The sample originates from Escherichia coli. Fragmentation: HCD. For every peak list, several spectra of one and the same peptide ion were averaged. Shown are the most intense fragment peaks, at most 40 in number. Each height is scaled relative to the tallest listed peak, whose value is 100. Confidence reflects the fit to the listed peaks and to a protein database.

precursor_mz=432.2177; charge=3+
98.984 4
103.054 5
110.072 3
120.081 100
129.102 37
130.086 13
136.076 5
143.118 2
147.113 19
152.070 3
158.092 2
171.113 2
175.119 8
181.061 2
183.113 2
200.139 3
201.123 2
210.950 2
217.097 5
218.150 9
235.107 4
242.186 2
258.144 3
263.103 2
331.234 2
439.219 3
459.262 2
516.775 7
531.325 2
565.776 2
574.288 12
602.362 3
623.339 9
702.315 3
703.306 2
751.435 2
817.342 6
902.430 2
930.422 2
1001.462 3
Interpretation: FDDRTTNNLAK
P(correct): 99%
Mods: none; Elemental formula: C54H87N17O20; Monoisotopic mass: 1293.6313 Da; Intensity explained: 70%; Bond coverage: 6 of 10; Protein match: Acetolactate synthase isozyme 3 large subunit (ilvI, P00893); Species: Escherichia coli
Fragment matches: 147.113: y1, 218.150: y2, 331.234: y3, 459.262: y8++, 516.775: y9++, 574.288: y10++, 263.103: b2, 129.102: y1-H2O, 130.086: y1-NH3, 200.139: y2-H2O, 201.123: y2-NH3, 235.107: a2, 120.081: imm F